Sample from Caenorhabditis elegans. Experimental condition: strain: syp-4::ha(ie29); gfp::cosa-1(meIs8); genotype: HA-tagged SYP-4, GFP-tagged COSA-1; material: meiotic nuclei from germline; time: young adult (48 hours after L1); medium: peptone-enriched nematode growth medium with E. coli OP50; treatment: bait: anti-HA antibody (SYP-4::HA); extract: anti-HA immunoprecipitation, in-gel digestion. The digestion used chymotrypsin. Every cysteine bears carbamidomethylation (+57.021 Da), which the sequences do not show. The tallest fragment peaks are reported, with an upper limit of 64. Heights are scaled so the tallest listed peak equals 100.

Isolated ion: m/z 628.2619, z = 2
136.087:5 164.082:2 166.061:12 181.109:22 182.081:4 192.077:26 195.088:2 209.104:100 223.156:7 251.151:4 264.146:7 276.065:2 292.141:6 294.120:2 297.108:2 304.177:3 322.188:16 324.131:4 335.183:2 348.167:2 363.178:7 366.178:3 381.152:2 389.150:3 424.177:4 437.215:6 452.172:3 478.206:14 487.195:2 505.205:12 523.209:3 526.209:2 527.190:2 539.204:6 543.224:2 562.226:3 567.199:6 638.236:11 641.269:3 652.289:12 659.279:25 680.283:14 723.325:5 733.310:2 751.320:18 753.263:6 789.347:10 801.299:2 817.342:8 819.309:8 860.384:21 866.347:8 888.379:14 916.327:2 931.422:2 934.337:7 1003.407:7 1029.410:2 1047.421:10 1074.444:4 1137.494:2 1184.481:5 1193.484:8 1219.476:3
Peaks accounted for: 181.109 -> a2, 182.081 -> y1, 195.088 -> int GH, 209.104 -> b2, 223.156 -> int HI-CO, 251.151 -> int HI, 276.065 -> int DC, 292.141 -> int PGH, 297.108 -> y2, 304.177 -> b3-H2O, 322.188 -> b3, 324.131 -> int HAD, 363.178 -> int PGHA, 366.178 -> int HID, 381.152 -> int GHAD, 389.150 -> int IDC, 437.215 -> b4, 452.172 -> int CPGH, 478.206 -> int PGHAD, 487.195 -> y4-H2O, 505.205 -> y4, 526.209 -> int HIDC, 562.226 -> y5, 641.269 -> y6-H2O, 659.279 -> y6, 723.325 -> a7, 733.310 -> b7-H2O, 751.320 -> b7, 801.299 -> y7-H2O, 819.309 -> y7, 860.384 -> a8, 888.379 -> b8, 916.327 -> y8-H2O, 934.337 -> y8, 1029.410 -> y9-H2O, 1047.421 -> y9, 1074.444 -> b10, 1184.481 -> y10
Rank 1: AHIDCPGHADY
Confidence: very high
Other candidates: none
Formula: C53H74N16O18S
Theoretical neutral mass: 1254.5088 Da
Precursor mass error: +0.4 ppm
Matched intensity: 67%
Bonds covered: 10 of 10
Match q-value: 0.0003
Measured neutral mass: 1254.509 Da
Order not shown by the fragments: none